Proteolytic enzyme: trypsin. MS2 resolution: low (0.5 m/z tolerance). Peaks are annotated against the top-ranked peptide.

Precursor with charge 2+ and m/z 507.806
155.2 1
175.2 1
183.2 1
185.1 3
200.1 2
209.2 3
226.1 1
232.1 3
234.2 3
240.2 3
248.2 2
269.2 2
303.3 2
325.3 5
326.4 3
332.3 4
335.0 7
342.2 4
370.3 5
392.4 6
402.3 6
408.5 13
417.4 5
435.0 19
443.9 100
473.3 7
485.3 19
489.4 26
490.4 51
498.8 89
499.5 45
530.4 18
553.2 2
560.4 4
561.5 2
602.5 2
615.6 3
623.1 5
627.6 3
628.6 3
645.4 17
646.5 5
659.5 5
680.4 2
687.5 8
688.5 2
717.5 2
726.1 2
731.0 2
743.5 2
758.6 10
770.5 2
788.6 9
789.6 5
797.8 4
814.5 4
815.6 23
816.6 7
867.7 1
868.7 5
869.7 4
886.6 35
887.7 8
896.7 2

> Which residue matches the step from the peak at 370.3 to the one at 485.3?
A gap of 115.0 fits aspartate (D), residue mass 115.0.

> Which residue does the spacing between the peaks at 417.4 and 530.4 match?
The gap equals 113.0 and corresponds to leucine or isoleucine (L/I), which has a residue mass of 113.1.

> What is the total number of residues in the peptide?
Number of residues: 9.

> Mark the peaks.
[(303.3, "y(2)"), (417.4, "y(3)"), (530.4, "y(4)"), (645.4, "y(5)"), (758.6, "y(6)"), (815.6, "y(7)"), (408.5, "y(7)^2"), (886.6, "y(8)"), (443.9, "y(8)^2"), (370.3, "b(4)"), (485.3, "b(5)"), (183.2, "b(2)-17"), (240.2, "b(3)-17"), (435.0, "b(8)^2 or y(8)-18^2"), (498.8, "precursor-18^2"), (646.5, "y(5) 13C"), (816.6, "y(7) 13C"), (887.7, "y(8) 13C")]

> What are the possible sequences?
KAGIDINRK (very high, 99%)

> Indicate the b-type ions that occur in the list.
b4 and b5.

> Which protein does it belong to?
Large ribosomal subunit protein bL20 (rplT, A6QHL2), residues 85 to 93.